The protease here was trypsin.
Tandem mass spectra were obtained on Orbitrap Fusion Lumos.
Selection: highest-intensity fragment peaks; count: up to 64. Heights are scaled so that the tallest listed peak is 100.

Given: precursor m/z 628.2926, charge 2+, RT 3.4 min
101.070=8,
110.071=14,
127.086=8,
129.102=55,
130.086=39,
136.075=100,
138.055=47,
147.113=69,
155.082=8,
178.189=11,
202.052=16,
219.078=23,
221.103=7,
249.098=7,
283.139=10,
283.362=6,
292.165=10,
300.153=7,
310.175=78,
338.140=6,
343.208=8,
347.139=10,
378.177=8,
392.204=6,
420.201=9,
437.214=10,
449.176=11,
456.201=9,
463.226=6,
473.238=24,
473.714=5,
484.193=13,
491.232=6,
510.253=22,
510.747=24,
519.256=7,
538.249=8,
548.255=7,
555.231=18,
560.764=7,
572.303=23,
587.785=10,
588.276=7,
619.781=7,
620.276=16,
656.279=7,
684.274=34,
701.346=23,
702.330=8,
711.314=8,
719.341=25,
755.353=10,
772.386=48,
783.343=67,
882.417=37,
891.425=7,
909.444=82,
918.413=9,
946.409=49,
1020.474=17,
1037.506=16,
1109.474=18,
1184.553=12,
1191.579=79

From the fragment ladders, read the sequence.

The precursor appears at m/z 628.2926 with charge 2+; its neutral mass is 1254.571 Da.

y series (read from the C-terminus; start 19.018, water plus a proton):
y1 147.113: +128.095 = K
y2 310.175: +163.062 = Y
y3 473.238: +163.063 = Y
y4 572.303: +99.065 = V
y5 701.346: +129.043 = E
y6 772.386: +71.040 = A
y7 909.444: +137.058 = H
y8 1037.506: +128.062 = Q
y9 1184.553: +147.047 = M(+15.99)
End of the y ladder to MH+: 71.02 = A

With a proton (1.007) as the starting point, the b ladder from the N-terminus reads:
b2 219.078: +218.071 = possibly A + M(+15.99), or M + S
b3 347.139: +128.061 = Q
b4 484.193: +137.054 = H
b5 555.231: +71.038 = A
b6 684.274: +129.043 = E
b7 783.343: +99.069 = V
b8 946.409: +163.066 = Y
b9 1109.474: +163.065 = Y
The last b ion falls 128.09 short of MH+ minus water, which corresponds to K

Peptide: AM[+15.9949]QHAEVYYK | calculated mass: 1254.570 Da.

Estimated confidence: high
Interpreted peaks: 101.070 is Q immonium | 110.071 is H immonium | 129.102 is y1-H2O | 130.086 is y1-NH3 | 136.075 is Y immonium | 147.113 is y1 | 155.082 is b2-CH4SO | 219.078 is b2 | 283.139 is b3-CH4SO | 292.165 is y2-H2O | 300.153 is internal-AEV | 310.175 is y2 | 347.139 is b3 | 378.177 is y6-NH3++ | 420.201 is b4-CH4SO | 437.214 is internal-HAEV | 456.201 is a4 | 473.238 is y3 | 473.714 is b8++ | 484.193 is b4 | 491.232 is b5-CH4SO | 510.253 is y8-H2O++ | 510.747 is y8-NH3++ | 519.256 is y8++ | 555.231 is b5 | 572.303 is y4 | 619.781 is precursor-NH3++ | 620.276 is b6-CH4SO | 656.279 is a6 | 684.274 is b6 | 701.346 is y5 | 719.341 is b7-CH4SO | 755.353 is y6-NH3 | 772.386 is y6 | 783.343 is b7 | 891.425 is y7-H2O | 909.444 is y7 | 918.413 is a8 | 946.409 is b8 | 1020.474 is y8-NH3 | 1037.506 is y8 | 1109.474 is b9 | 1184.553 is y9